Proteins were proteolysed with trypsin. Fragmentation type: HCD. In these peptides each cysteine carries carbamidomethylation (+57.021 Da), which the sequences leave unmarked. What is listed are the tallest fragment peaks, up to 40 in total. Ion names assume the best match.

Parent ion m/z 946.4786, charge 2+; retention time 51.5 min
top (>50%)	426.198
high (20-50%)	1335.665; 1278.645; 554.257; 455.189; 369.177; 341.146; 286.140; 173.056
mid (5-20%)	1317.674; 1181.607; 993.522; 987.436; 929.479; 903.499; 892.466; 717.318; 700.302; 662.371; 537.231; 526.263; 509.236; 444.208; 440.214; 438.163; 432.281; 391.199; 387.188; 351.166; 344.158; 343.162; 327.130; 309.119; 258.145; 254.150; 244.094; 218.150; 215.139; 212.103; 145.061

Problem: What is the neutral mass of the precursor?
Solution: By the relation M = (m/z − 1.00728) × 2, M is 1890.943 Da.

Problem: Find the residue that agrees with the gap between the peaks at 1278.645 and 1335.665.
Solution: The separation is 57.020, consistent with glycine (G) at residue mass 57.021.

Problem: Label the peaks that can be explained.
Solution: 218.150 = y2 +AK, 432.281 = y4 +TI, 662.371 = y6 +TE, 892.466 = y8 +TE, 1278.645 = y12, 1335.665 = y13 +G, 173.056 = b1 +[+43.0058]-E, 286.140 = b2 +I, 387.188 = b3 +T, 444.208 = b4 +G, 369.177 = b3-H2O, 426.198 = b4-H2O, 145.061 = a1, 258.145 = a2, 215.139 = IT internal, 343.162 = GPST internal

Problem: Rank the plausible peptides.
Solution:
- [+43.0058]-EITGIGPSTTTETETIAK 0.99

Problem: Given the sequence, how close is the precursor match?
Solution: The calculated m/z equals 946.4784; accordingly, the error equals +0.2 ppm.